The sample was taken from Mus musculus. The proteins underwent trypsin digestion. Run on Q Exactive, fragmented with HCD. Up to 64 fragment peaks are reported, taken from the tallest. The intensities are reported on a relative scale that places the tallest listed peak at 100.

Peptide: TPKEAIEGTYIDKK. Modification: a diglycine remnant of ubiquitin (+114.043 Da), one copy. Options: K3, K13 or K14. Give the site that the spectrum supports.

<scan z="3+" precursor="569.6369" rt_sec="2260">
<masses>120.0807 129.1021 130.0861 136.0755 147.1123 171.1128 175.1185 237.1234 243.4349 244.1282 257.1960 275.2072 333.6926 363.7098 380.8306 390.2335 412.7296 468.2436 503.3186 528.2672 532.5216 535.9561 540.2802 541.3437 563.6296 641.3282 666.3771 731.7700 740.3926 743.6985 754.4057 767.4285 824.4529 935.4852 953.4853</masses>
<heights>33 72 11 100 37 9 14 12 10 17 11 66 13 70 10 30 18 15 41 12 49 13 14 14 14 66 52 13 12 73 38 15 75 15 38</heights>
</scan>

TPK(+114.04)EAIEGTYIDKK, with K3 as the site. Checked against y2 at 275.2072, b5 at 641.3282 and y7 at 824.4529: K3 fits, no fit for K13. K3 accounts for y2 at 275.2072, b5 at 641.3282 and y7 at 824.4529, which K14 cannot do.

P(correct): 99%
Interpreted peaks:
mz,ion
129.1021,y1-H2O
130.0861,y1-NH3
136.0755,immonium Y
147.1123,y1
171.1128,a2
244.1282,internal DK
257.1960,y2-H2O
275.2072,y2
333.6926,y5^2
390.2335,y3
412.7296,y7^2
468.2436,y8-H2O^2
503.3186,y4
535.9561,y13^3
540.2802,internal PK(+114.04)EA
563.6296,precursor-H2O^3
641.3282,b5
666.3771,y5
754.4057,b6
767.4285,y6
824.4529,y7
935.4852,y8-H2O
953.4853,y8